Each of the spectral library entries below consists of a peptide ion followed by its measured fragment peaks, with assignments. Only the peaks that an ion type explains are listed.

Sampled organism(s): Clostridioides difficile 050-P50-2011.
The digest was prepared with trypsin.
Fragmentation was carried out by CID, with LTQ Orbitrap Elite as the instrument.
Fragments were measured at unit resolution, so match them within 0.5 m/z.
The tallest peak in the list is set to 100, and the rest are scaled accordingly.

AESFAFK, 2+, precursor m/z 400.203
(173.0,18) [a2]
(201.0,31) [b2]
(288.1,3) [b3]
(294.2,3) [y2]
(365.3,4) [y3]
(391.3,100) [precursor-H2O^2]
(512.3,7) [y4]
(513.3,2) [y4 isotope]
(581.3,3) [y5-H2O]
(599.3,100) [y5]
(600.3,27) [y5 isotope]
(728.4,3) [y6]
(729.5,2) [y6 isotope]
Confidence in the match: very high, 99%

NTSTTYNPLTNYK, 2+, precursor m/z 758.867
(216.1,6) [b2]
(310.1,11) [y2]
(386.3,16) [b4-H2O]
(404.2,7) [b4]
(424.3,22) [y3]
(487.2,21) [b5-H2O]
(505.3,9) [b5]
(525.3,27) [y4]
(526.3,9) [y4 isotope]
(650.2,26) [b6-H2O]
(651.4,51) [y11^2]
(668.2,13) [b6]
(735.3,100) [y6]
(736.4,32) [y6 isotope]
(749.8,55) [precursor-H2O^2]
(764.4,6) [b7-H2O]
(782.4,17) [b7]
(783.3,8) [b7 isotope]
(849.4,99) [y7]
(850.4,48) [y7 isotope]
(974.5,9) [b9-H2O]
(975.4,12) [b9-NH3]
(976.5,8) [b9-NH3 isotope]
(1012.5,80) [y8]
(1013.5,45) [y8 isotope]
(1075.6,8) [b10-H2O]
(1076.5,10) [b10-NH3]
(1077.5,7) [b10-NH3 isotope]
(1113.5,52) [y9]
(1114.6,30) [y9 isotope]
(1207.6,10) [b11]
(1214.6,36) [y10]
(1215.6,28) [y10 isotope]
(1301.7,53) [y11]
(1302.7,31) [y11 isotope]
(1353.7,6) [b12-NH3]
(1370.8,7) [b12]
(1371.7,7) [b12 isotope]
Confidence in the match: very high, 99%

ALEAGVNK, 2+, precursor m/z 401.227
(157.2,20) [a2]
(185.1,26) [b2]
(244.1,2) [y2-NH3]
(261.1,4) [y2]
(300.3,4) [y6-H2O^2]
(309.3,3) [y6^2]
(314.2,9) [b3]
(365.9,7) [y7^2]
(385.3,9) [b4]
(386.3,1) [b4 isotope]
(392.1,11) [precursor-H2O^2]
(417.3,15) [y4]
(418.3,2) [y4 isotope]
(488.3,26) [y5]
(489.3,6) [y5 isotope]
(541.3,4) [b6]
(542.5,2) [b6 isotope]
(599.4,2) [y6-H2O]
(617.4,100) [y6]
(618.4,22) [y6 isotope]
Confidence in the match: very high, 99%

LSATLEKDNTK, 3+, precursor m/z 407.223
(201.1,4) [b2]
(474.8,4) [y8^2]
(510.4,70) [y9^2]
(554.0,100) [y10^2]
Confidence in the match: very high, 99%